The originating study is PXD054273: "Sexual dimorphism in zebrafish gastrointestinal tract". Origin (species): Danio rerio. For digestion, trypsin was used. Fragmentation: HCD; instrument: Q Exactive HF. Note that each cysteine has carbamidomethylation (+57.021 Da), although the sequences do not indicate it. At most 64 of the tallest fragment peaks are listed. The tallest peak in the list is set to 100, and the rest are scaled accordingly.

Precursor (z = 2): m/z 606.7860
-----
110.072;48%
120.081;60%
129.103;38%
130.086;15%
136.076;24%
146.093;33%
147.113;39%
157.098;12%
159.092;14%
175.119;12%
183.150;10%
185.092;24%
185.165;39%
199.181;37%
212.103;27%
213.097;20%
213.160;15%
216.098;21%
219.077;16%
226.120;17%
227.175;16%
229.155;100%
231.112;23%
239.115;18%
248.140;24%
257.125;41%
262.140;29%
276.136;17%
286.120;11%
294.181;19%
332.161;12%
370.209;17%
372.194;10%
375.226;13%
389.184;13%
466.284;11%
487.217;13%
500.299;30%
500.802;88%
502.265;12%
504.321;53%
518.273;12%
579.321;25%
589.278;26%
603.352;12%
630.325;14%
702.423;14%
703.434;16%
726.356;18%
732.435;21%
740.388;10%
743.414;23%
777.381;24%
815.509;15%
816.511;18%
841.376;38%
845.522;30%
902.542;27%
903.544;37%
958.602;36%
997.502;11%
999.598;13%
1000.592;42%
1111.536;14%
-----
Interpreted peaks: 147.11 (y1 +K) | 262.14 (y2 +D) | 375.23 (y3 +I) | 579.32 (y5 +GF) | 726.36 (y6 +M(+15.99)) | 841.38 (y7 +D) | 372.19 (b3 +(-17.03)-QFI) | 487.22 (b4 +D) | 129.10 (y1-H2O) | 130.09 (y1-NH3) | 777.38 (y7-CH4SO) | 231.11 (a2) | 120.08 (F immonium)
Proposed sequence: (-17.03)-QFIDM(+15.99)GFIDK
Probability: 99%
PTMs: cyclisation to pyroglutamate on the N-terminus and oxidation on M5
Elemental formula: C56H81N11O17S
Monoisotopic mass: 1211.5533 Da
Mass error: +3.4 ppm
Intensity explained: 22%
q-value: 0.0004
Order not shown by the fragments: Q1-I3, G6-F7